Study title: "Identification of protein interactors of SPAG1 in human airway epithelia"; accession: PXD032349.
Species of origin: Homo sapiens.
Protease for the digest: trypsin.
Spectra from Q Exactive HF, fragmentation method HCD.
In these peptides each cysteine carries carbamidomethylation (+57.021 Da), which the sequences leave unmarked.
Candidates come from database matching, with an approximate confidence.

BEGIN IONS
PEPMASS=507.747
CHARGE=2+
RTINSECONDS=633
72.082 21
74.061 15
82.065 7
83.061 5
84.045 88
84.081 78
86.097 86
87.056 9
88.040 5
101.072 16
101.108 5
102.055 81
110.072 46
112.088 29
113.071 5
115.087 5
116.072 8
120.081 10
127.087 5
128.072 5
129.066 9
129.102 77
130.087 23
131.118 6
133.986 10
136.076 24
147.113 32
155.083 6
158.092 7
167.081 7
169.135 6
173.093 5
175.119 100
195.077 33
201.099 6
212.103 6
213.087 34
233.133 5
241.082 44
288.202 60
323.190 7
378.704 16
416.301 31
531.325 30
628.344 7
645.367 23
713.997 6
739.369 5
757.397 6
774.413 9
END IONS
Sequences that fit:
- (-17.03)-QEENDKLR, probability 0.99
Calculated mass: 1013.4778 Da
Share of listed intensity explained: 66%
Bond coverage: 6 of 7
Neutral mass: 1013.479 Da
Order not shown by the fragments: Q1-E2
What each peak is: [(175.12, "y(1)"), (84.05, "a(1)"), (86.10, "L/I immonium"), (102.06, "E immonium"), (84.08, "K-NH3 immonium"), (288.20, "y(2)"), (241.08, "b(2)"), (213.09, "a(2)"), (416.30, "y(3)"), (531.33, "y(4)"), (112.09, "R-NH3 immonium"), (645.37, "y(5)"), (378.70, "y(6)-H2O++"), (101.07, "Q immonium"), (774.41, "y(6)"), (87.06, "N immonium"), (628.34, "y(5)-NH3"), (158.09, "y(1)-NH3"), (323.19, "y(5)++"), (757.40, "y(6)-NH3"), (88.04, "D immonium"), (101.11, "K immonium")]